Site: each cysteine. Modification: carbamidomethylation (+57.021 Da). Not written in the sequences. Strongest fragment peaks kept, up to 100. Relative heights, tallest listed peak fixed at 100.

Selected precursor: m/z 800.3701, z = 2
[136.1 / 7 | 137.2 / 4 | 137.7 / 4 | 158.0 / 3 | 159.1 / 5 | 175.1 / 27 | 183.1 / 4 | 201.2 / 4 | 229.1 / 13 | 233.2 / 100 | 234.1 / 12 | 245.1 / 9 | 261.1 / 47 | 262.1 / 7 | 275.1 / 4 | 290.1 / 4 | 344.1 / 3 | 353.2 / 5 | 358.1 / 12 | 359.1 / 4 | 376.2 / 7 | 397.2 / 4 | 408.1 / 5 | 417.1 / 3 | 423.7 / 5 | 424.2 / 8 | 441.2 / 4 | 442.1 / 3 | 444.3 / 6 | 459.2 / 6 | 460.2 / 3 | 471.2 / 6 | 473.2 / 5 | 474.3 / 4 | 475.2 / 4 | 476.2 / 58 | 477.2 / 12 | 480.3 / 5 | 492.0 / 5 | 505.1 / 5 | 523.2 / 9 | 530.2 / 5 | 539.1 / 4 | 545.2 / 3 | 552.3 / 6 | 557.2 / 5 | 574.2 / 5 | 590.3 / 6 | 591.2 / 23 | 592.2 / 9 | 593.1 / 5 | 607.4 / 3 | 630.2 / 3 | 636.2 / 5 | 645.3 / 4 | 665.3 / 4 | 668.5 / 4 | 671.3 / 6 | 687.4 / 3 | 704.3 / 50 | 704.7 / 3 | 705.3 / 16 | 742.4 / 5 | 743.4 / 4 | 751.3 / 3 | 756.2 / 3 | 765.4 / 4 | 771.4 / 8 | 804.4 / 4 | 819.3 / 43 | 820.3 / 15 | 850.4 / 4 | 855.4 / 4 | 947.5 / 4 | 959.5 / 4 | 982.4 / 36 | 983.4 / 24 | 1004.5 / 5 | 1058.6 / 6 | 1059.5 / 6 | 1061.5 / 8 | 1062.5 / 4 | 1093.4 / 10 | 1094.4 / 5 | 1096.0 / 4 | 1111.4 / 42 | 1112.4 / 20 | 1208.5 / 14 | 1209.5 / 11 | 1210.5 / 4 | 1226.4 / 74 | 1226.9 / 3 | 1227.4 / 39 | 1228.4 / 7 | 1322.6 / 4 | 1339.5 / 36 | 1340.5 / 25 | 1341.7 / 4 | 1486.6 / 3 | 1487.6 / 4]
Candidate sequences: {"LFIDEYDIDWDR": "99%"}
Share of listed intensity explained: 64%; Protein match: Alpha-1,4 glucan phosphorylase (Tery_3694, Q10YB9); Location: 353-364; Observed mass: 1598.726 Da
What each peak is: {"175.1": "y1", "290.1": "y2", "476.2": "y3", "591.2": "y4", "704.3": "y5", "819.3": "y6", "982.4": "y7", "1111.4": "y8", "1226.4": "y9", "1339.5": "y10", "1486.6": "y11", "261.1": "b2", "158.0": "y1-NH3", "459.2": "y3-NH3", "574.2": "y4-NH3", "1093.4": "y8-H2O", "1208.5": "y9-H2O", "1322.6": "y10-NH3", "471.2": "b4-H2O", "233.2": "a2", "590.3": "a5", "136.1": "imm Y", "159.1": "imm W", "477.2": "y3 isotope", "592.2": "y4 isotope", "820.3": "y6 isotope", "983.4": "y7 isotope", "1112.4": "y8 isotope", "1340.5": "y10 isotope", "1487.6": "y11 isotope"}

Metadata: Sample species: Trichodesmium erythraeum IMS101. The sample: strain: IMS101. For digestion, trypsin was used. MS/MS acquired on Orbitrap Fusion. Fragment tolerance: 0.5 m/z.